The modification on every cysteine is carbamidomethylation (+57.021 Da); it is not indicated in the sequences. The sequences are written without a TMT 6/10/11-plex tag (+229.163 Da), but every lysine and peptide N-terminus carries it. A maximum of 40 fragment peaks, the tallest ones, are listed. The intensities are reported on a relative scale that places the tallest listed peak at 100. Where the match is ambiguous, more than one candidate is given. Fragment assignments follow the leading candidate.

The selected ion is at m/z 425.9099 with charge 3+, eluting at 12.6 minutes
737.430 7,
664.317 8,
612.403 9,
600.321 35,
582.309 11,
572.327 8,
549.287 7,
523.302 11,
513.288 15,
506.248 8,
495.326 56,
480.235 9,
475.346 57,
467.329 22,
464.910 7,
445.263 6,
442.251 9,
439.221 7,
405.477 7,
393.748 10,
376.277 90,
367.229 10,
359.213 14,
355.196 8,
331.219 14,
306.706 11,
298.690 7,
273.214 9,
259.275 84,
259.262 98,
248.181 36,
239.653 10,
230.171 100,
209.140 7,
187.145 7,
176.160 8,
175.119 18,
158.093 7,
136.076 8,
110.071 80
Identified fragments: 376.277 is y(1) | 475.346 is y(2) | 612.403 is y(3) | 306.706 is y(3)(2+) | 359.213 is b(1) | 506.248 is b(2) | 664.317 is b(4) | 442.251 is b(2)-CH4SO | 513.288 is b(3)-CH4SO | 600.321 is b(4)-CH4SO | 331.219 is a(1) | 549.287 is a(3) | 110.071 is imm. H | 230.171 is intact tag
Assignment: EM[Oxidation]ASHVK
Match probability: 99%
Molecular formula: C49[13C]8H96N12[15N]2O16S
Monoisotopic mass: 1274.7059 Da
Intensity explained: 49%
Cleavages seen: 5 of 6
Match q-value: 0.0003
Protein match: NAD-dependent malic enzyme 3 (malS, O34389)
Position in protein: 408-414
Taxon: Bacillus subtilis
Neutral mass: 1274.708 Da
Order not shown by the fragments: A3-S4

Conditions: The sample comes from Bacillus subtilis PY79. Conditions of this sample: strain: PY79; material: mature spores; extract: high pH reversed-phase peptide fraction; fraction: 4. Digestion: trypsin. Mass spectrometer: Orbitrap Fusion.